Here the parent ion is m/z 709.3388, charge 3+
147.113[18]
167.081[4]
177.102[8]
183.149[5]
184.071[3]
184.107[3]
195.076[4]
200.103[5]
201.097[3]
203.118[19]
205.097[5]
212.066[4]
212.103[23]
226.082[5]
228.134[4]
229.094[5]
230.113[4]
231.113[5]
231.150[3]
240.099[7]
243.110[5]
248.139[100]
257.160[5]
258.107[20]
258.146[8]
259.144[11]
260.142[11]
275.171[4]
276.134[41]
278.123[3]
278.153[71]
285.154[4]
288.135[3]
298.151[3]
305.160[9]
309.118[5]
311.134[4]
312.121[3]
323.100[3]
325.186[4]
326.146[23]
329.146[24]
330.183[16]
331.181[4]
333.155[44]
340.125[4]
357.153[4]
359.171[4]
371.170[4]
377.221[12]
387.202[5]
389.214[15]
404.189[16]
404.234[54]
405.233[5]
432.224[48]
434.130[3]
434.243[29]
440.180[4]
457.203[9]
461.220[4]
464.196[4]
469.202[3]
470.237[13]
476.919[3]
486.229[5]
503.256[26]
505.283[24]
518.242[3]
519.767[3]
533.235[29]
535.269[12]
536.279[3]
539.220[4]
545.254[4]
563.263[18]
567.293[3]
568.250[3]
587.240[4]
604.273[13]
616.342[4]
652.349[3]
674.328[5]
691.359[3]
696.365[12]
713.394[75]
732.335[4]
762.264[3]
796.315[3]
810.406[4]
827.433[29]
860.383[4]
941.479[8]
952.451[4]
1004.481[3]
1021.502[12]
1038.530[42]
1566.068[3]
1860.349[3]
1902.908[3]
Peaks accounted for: 147.113 y1, 275.171 y2, 389.214 y3, 503.256 y4, 616.342 y5, 713.394 y6, 827.433 y7, 941.479 y8, 1038.530 y9, 519.767 y9++, 276.134 b2, 404.189 b3, 533.235 b4, 604.273 b5, 732.335 b6, 860.383 b7, 257.160 y2-H2O, 258.146 y2-NH3, 486.229 y4-NH3, 696.365 y6-NH3, 810.406 y7-NH3, 1021.502 y9-NH3, 587.240 b5-NH3, 248.139 a2, 184.107 internal-NP-CO, 200.103 internal-AQ, 201.097 internal-NN-CO, 212.103 internal-NP, 228.134 internal-IN, 229.094 internal-NN, 230.113 internal-QE-CO, 240.099 internal-QE-H2O, 243.110 internal-QN, 258.107 internal-QE, 311.134 internal-QEA-H2O, 325.186 internal-NPI, 326.146 internal-NNP, 329.146 internal-QEA, 357.153 internal-QNN, 457.203 internal-QEAQ, 470.237 internal-INNQ, 536.279 internal-PNNPI
Peptide call: (+57.02)-AFQEAQQNNPNNPINNQK (leaning, 75%)

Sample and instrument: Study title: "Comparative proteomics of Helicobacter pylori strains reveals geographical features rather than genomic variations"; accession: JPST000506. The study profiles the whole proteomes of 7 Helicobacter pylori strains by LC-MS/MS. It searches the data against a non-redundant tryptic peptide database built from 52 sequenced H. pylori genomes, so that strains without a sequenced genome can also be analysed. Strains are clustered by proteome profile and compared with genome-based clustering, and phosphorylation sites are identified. Sample conditions: organism: Helicobacter pylori. Proteolytic enzyme: trypsin.